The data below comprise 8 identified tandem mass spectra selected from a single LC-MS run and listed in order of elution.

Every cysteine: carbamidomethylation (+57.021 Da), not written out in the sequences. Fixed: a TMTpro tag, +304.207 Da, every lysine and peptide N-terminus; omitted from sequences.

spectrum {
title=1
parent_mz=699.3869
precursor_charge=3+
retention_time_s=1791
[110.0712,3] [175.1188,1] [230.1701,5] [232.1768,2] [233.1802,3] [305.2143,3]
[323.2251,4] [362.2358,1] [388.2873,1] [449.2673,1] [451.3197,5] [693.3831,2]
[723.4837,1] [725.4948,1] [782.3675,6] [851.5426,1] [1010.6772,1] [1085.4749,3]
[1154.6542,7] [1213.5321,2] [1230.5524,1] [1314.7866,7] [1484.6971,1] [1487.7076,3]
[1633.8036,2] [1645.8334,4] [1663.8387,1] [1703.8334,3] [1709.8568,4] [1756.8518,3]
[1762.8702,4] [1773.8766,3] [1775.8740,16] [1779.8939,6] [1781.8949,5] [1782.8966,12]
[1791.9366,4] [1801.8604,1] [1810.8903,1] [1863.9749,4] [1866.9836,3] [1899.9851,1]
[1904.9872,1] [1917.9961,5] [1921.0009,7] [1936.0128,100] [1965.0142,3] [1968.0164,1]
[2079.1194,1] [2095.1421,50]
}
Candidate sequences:
1. GSSMDSSEQKK | 90%
Species: Rattus norvegicus | Order not fixed by the main ion series: S3-D5, S6-E8
Peak identities:
| m/z | ion |
|---|---|
| 1314.7866 | y6 |
| 782.3675 | b5 |
| 451.3197 | y1 |
| 1645.8334 | b10 |
| 305.2143 | cleaved tag |
| 1085.4749 | b8 |
| 1213.5321 | b9 |
| 693.3831 | p-H2O^3+ |
| 362.2358 | b1 |
| 449.2673 | b2 |

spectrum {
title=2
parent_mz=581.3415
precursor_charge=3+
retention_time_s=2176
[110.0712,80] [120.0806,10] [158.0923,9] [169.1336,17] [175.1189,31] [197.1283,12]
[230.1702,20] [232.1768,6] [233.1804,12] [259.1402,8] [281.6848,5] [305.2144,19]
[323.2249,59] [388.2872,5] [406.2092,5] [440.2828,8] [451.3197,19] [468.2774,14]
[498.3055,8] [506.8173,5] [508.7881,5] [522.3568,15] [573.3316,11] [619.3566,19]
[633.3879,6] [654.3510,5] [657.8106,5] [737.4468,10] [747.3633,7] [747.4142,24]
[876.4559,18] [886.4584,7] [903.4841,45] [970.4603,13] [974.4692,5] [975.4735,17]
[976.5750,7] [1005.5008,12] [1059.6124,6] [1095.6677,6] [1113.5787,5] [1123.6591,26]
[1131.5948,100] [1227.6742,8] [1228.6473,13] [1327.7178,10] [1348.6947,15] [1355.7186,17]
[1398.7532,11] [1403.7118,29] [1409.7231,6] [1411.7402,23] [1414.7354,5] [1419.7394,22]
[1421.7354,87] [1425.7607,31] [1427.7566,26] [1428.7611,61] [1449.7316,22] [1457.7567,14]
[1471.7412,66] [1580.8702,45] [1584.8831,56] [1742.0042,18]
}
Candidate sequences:
1. KEEQPVFTR | 90%
Order not fixed by the main ion series: P5-T8
Peak identities:
| m/z | ion |
|---|---|
| 175.1189 | y1 |
| 1123.6591 | b4 |
| 747.4142 | y6 |
| 305.2144 | cleaved tag |
| 619.3566 | y5 |
| 1742.0042 | p |
| 876.4559 | y7 |
| 1005.5008 | y8 |
| 120.0806 | imm(F) |
| 158.0923 | y1-NH3 |
| 498.3055 | b3^2+ |
| 259.1402 | y2-NH3 |
| 1095.6677 | a4 |
| 406.2092 | y3-NH3 |

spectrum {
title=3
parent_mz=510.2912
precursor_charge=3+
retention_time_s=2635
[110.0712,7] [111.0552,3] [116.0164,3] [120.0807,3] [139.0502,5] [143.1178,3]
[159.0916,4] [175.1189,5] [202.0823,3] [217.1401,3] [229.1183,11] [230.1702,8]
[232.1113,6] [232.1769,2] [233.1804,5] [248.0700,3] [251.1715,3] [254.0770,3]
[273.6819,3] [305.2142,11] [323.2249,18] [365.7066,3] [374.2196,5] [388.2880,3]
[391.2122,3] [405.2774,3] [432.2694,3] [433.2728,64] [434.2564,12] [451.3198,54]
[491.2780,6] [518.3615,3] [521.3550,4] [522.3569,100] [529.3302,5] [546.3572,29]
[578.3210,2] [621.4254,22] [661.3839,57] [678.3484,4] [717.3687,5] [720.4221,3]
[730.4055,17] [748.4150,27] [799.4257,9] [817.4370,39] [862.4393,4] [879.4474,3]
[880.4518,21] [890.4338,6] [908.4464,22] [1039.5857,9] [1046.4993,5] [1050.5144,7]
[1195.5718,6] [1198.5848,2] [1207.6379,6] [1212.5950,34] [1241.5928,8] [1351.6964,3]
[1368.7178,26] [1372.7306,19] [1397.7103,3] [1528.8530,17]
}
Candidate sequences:
1. QLDSCVAK | 99%
Species: Rattus norvegicus | Order not fixed by the main ion series: none
Peak identities:
| m/z | ion |
|---|---|
| 522.3569 | y2 |
| 433.2728 | b1 |
| 661.3839 | b3 |
| 451.3198 | y1 |
| 546.3572 | b2 |
| 748.4150 | b4 |
| 621.4254 | y3 |
| 908.4464 | b5 |
| 880.4518 | a5 |
| 730.4055 | b4-H2O |
| 229.1183 | internal LD |
| 305.2142 | cleaved tag |
| 890.4338 | b5-H2O |
| 529.3302 | b2-NH3 |
| 405.2774 | a1 |
| 518.3615 | a2 |
| 720.4221 | a4 |
| 248.0700 | internal SC |

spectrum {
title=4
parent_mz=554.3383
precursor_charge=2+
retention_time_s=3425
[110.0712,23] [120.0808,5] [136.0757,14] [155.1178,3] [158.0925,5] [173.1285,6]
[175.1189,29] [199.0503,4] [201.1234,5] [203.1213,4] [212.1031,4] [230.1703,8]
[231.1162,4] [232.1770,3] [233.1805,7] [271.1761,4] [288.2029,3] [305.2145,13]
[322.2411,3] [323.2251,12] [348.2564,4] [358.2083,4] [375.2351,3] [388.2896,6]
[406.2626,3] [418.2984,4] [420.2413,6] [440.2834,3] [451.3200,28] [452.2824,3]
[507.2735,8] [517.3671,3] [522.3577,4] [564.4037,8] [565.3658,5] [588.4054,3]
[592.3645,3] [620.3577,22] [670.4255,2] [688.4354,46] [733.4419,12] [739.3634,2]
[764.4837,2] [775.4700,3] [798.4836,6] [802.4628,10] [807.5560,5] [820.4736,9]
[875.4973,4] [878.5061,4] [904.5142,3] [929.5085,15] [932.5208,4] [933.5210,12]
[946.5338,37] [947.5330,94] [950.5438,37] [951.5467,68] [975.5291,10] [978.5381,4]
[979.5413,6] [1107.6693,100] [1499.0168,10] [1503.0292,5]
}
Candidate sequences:
1. DSLISIR | 99%
Species: Rattus norvegicus | Order not fixed by the main ion series: none
Peak identities:
| m/z | ion |
|---|---|
| 1107.6693 | p |
| 688.4354 | y6 |
| 175.1189 | y1 |
| 620.3577 | b3 |
| 305.2145 | cleaved tag |
| 733.4419 | b4 |
| 802.4628 | b5-H2O |
| 820.4736 | b5 |
| 507.2735 | b2 |
| 420.2413 | b1 |
| 158.0925 | y1-NH3 |
| 271.1761 | y2-NH3 |
| 358.2083 | y3-NH3 |
| 375.2351 | y3 |
| 288.2029 | y2 |
| 592.3645 | a3 |
| 670.4255 | y6-H2O |

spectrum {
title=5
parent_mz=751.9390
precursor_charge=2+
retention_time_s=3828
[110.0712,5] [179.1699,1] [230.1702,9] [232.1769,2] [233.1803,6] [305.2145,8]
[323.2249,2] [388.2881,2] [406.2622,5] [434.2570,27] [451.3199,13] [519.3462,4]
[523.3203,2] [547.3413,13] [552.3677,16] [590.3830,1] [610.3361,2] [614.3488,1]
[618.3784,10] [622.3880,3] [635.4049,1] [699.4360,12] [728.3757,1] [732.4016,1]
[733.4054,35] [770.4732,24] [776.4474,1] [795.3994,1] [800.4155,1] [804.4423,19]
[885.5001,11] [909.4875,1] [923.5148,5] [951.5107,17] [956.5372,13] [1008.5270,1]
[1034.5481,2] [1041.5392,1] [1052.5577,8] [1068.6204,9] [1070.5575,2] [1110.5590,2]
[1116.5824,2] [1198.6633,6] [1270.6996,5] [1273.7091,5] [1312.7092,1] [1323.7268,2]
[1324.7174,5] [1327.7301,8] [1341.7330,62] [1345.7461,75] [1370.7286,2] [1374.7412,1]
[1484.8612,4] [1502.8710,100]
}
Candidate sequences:
1. EIADAFTK | 99%
Species: Rattus norvegicus | Order not fixed by the main ion series: none
Peak identities:
| m/z | ion |
|---|---|
| 1502.8710 | p |
| 733.4054 | b4 |
| 434.2570 | b1 |
| 770.4732 | y4 |
| 804.4423 | b5 |
| 951.5107 | b6 |
| 552.3677 | y2 |
| 451.3199 | y1 |
| 547.3413 | b2 |
| 956.5372 | y6 |
| 699.4360 | y3 |
| 885.5001 | y5 |
| 618.3784 | b3 |
| 1052.5577 | b7 |
| 305.2145 | cleaved tag |
| 406.2622 | a1 |
| 923.5148 | a6 |
| 519.3462 | a2 |
| 1034.5481 | b7-H2O |
| 776.4474 | a5 |
| 590.3830 | a3 |

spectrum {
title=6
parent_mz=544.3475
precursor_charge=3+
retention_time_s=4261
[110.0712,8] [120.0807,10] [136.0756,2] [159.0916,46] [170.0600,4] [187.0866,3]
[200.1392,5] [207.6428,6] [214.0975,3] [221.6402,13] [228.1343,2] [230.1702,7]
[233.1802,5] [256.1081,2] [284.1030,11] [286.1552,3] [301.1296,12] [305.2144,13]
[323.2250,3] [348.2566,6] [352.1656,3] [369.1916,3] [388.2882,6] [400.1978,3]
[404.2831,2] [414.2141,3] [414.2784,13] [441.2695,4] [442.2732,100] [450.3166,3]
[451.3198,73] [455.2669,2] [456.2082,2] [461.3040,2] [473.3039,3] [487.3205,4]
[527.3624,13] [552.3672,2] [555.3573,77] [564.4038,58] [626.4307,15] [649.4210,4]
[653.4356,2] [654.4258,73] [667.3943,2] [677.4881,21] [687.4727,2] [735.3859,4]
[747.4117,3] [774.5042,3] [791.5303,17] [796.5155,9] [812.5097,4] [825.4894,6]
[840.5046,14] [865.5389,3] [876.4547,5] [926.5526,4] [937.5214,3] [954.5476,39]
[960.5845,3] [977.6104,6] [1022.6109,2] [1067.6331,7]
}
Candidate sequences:
1. HIVWNLLK | 99%
Species: Rattus norvegicus | Order not fixed by the main ion series: none
Peak identities:
| m/z | ion |
|---|---|
| 442.2732 | b1 |
| 555.3573 | b2 |
| 654.4258 | b3 |
| 451.3198 | y1 |
| 564.4038 | y2 |
| 159.0916 | imm(W) |
| 954.5476 | b5 |
| 677.4881 | y3 |
| 791.5303 | y4 |
| 626.4307 | a3 |
| 840.5046 | b4 |
| 414.2784 | a1 |
| 527.3624 | a2 |
| 221.6402 | b1^2+ |
| 305.2144 | cleaved tag |
| 301.1296 | internal WN |
| 110.0712 | imm(H) |
| 1067.6331 | b6 |
| 977.6104 | y5 |
| 200.1392 | internal NL-CO |
| 812.5097 | a4 |
| 926.5526 | a5 |
| 960.5845 | y5-NH3 |
| 774.5042 | y4-NH3 |
| 286.1552 | internal VW |
| 414.2141 | internal WNL |
| 400.1978 | internal VWN |
| 937.5214 | b5-NH3 |
| 228.1343 | internal NL |

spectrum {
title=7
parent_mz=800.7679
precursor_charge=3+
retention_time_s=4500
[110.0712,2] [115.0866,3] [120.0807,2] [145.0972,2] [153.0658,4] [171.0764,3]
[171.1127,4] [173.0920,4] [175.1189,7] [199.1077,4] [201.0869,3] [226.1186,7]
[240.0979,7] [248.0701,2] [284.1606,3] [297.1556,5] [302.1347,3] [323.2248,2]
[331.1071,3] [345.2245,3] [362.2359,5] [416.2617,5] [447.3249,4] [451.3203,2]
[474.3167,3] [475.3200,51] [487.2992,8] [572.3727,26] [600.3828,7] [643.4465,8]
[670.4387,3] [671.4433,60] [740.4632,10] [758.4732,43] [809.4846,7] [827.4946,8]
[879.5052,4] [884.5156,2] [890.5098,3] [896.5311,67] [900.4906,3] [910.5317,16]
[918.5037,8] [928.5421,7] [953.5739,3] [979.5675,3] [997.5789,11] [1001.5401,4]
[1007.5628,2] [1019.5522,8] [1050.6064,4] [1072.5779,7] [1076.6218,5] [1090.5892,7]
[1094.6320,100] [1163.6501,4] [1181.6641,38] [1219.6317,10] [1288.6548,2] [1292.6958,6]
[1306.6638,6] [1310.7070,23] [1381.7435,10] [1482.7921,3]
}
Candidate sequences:
1. GLPVSCTAESPTPQALAAGIR | 99%
Species: Rattus norvegicus | Order not fixed by the main ion series: P13-A15, G19-I20
Peak identities:
| m/z | ion |
|---|---|
| 1094.6320 | y11 |
| 896.5311 | y9 |
| 671.4433 | b4 |
| 475.3200 | b2 |
| 758.4732 | b5 |
| 1181.6641 | y12 |
| 572.3727 | b3 |
| 1310.7070 | y13 |
| 997.5789 | y10 |
| 740.4632 | b5-H2O |
| 1381.7435 | y14 |
| 1219.6317 | b9 |
| 487.2992 | y5 |
| 1019.5522 | b7 |
| 918.5037 | b6 |
| 643.4465 | a4 |
| 600.3828 | y6 |
| 1090.5892 | b8 |
| 1072.5779 | b8-H2O |
| 175.1189 | y1 |
| 226.1186 | internal PQ |
| 1306.6638 | b10 |
| 1292.6958 | y13-H2O |
| 416.2617 | y4 |
| 297.1556 | internal PQA |
| 362.2359 | b1 |
| 1076.6218 | y11-H2O |
| 1001.5401 | b7-H2O |
| 447.3249 | a2 |
| 879.5052 | y9-NH3 |
| 171.1127 | internal GI |
| 173.0920 | internal TA |
| 1163.6501 | y12-H2O |
| 199.1077 | internal PT |
| 345.2245 | y3 |
| 1482.7921 | y15 |
| 201.0869 | internal AE |
| 284.1606 | internal PVS |
| 890.5098 | a6 |
| 979.5675 | y10-H2O |
| 900.4906 | b6-H2O |
| 302.1347 | internal TAE |
| 1288.6548 | b10-H2O |
| 145.0972 | internal TA-CO |
| 248.0701 | internal SC |

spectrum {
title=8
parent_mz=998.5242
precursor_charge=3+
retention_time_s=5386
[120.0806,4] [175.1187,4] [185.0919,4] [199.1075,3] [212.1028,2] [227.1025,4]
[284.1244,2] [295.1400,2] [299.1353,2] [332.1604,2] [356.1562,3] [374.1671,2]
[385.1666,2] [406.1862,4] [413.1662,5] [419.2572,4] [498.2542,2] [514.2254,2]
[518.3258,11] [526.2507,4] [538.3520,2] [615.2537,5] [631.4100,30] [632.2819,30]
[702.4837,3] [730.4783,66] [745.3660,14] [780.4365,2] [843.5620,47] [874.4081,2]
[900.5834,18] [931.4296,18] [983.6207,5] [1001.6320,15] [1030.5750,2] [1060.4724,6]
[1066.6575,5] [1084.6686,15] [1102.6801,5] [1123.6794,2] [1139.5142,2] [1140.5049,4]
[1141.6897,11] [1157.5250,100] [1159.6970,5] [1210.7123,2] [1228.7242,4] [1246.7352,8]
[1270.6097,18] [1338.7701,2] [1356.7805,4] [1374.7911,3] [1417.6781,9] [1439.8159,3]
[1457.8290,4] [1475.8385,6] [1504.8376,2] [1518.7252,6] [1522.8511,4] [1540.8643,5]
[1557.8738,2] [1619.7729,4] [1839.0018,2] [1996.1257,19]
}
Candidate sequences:
1. NVLVIGTTGSQTTFLPEGELPECAR | 99%
Species: Rattus norvegicus | Order not fixed by the main ion series: P21-E22, C23-A24
Peak identities:
| m/z | ion |
|---|---|
| 1157.5250 | y10 |
| 730.4783 | b4 |
| 843.5620 | b5 |
| 632.2819 | y5 |
| 631.4100 | b3 |
| 900.5834 | b6 |
| 931.4296 | y8 |
| 1270.6097 | y11 |
| 1084.6686 | b8-H2O |
| 1001.6320 | b7 |
| 745.3660 | y6 |
| 518.3258 | b2 |
| 1141.6897 | b9-H2O |
| 1417.6781 | y12 |
| 1246.7352 | b10 |
| 1475.8385 | b12 |
| 1060.4724 | y9 |
| 1518.7252 | y13 |
| 1102.6801 | b8 |
| 615.2537 | y5-NH3 |
| 983.6207 | b7-H2O |
| 413.1662 | internal PEGE |
| 1159.6970 | b9 |
| 406.1862 | y3 |
| 227.1025 | internal PE |
| 1457.8290 | b12-H2O |
| 120.0806 | imm(F) |
| 419.2572 | b1 |
| 1228.7242 | b10-H2O |
| 1356.7805 | b11-H2O |
| 175.1187 | y1 |
| 526.2507 | internal PEGEL |
| 1140.5049 | y10-NH3 |
| 1619.7729 | y14 |
| 199.1075 | internal PE-CO |
| 702.4837 | a4 |
| 1374.7911 | b11 |
| 874.4081 | y7 |
| 374.1671 | internal TGSQ |
| 284.1244 | internal PEG |
| 1139.5142 | y10-H2O |

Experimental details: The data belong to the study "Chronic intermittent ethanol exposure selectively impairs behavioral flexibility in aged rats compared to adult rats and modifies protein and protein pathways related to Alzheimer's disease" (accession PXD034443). This sample is of Rattus norvegicus origin. Conditions of this sample: material: hippocampus; time: aged (70 weeks old at start); tmt mix: ethanol gavage and water gavage rats; fraction: 3. Digest: trypsin. The experiment used Q Exactive HF as its mass spectrometer.